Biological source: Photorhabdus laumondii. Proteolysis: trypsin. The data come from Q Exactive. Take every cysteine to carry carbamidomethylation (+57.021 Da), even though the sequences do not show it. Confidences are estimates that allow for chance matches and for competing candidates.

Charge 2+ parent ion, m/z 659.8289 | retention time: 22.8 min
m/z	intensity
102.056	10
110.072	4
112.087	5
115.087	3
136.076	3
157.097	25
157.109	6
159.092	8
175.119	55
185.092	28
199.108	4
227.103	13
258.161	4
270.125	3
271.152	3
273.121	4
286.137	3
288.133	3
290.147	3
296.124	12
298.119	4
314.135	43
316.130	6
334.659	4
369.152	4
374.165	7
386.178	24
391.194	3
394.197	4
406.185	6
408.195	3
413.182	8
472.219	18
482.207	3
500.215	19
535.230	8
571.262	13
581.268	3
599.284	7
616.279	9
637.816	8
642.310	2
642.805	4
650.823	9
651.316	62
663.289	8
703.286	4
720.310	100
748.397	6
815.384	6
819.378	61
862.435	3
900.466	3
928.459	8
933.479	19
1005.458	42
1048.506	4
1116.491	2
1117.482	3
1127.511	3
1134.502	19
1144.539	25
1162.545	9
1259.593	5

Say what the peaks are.
175.119 (y1 +R), 290.147 (y2 +D), 391.194 (y3 +T), 748.397 (y6 +PFI), 862.435 (y7 +N), 933.479 (y8 +A), 1048.506 (y9 +D), 1162.545 (y10 +N), 271.152 (b2 +RN), 386.178 (b3 +D), 571.262 (b5 +AN), 286.137 (b5^2), 334.659 (b6^2 +P), 815.384 (b7 +F), 408.195 (b7^2), 928.459 (b8 +I), 1144.539 (b10 +TD), 157.109 (y1-H2O), 273.121 (y2-NH3), 374.165 (y3-NH3), 369.152 (b3-NH3), 1127.511 (b10-NH3), 900.466 (a8), 650.823 (precursor-H2O^2), 651.316 (precursor-NH3^2), 112.087 (Imm-R-NH3)

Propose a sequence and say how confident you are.
RNDANPFITDR
Estimated confidence: 99%
Runners-up: none close
Probable co-eluting peptide: SPEWVGQECAR [z=2] - 185.092 (b2), 314.135 (b3), 406.185 (y3), 500.215 (b4), 535.230 (y4), 599.284 (b5), 663.289 (y5), 720.310 (y6), 819.378 (y7), 1005.458 (y8), 1134.502 (y9)